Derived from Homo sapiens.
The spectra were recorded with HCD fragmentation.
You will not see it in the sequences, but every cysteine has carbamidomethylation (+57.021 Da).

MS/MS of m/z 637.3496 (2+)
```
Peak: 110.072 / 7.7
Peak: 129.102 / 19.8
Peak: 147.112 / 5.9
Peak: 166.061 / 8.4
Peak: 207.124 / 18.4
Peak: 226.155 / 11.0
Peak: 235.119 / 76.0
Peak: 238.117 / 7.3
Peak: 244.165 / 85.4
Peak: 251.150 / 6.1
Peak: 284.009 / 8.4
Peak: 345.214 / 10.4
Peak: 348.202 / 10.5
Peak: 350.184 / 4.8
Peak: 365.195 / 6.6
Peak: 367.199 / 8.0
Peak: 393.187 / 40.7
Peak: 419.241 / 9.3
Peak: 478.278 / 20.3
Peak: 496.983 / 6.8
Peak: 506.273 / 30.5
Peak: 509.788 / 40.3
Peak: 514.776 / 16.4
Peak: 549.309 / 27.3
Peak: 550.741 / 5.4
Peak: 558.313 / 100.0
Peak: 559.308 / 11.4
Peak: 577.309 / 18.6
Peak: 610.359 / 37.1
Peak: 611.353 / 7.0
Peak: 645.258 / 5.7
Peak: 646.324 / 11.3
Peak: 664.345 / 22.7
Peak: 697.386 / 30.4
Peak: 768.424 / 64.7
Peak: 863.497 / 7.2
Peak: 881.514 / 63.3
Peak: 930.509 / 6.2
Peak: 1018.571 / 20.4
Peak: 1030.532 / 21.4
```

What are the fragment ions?
y1 at 147.11, y2 at 244.17, y3 at 345.21, y6 at 610.36, y7 at 697.39, y8 at 768.42, y9 at 881.51, y10 at 1018.57, y10^2+ at 509.79, y11^2+ at 558.31, b4 at 393.19, b5 at 506.27, b6 at 577.31, b7 at 664.35, b11 at 1030.53, y1-H2O at 129.10, y2-H2O at 226.16, y9-H2O at 863.50, y11-H2O^2+ at 549.31, b3-H2O at 238.12, b7-H2O at 646.32, a4 at 365.20, a5 at 478.28, internal-PH-CO at 207.12, internal-PH at 235.12, internal-HL at 251.15, internal-PHL at 348.20, internal-PPAT at 367.20, internal-APHL at 419.24, H immonium at 110.07

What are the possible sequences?
SAPHLASPPATPK - 99%

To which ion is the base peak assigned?
Peak m/z 558.313 -> y11^2+: the last 11 residues (PHLASPPATPK), charge 2+.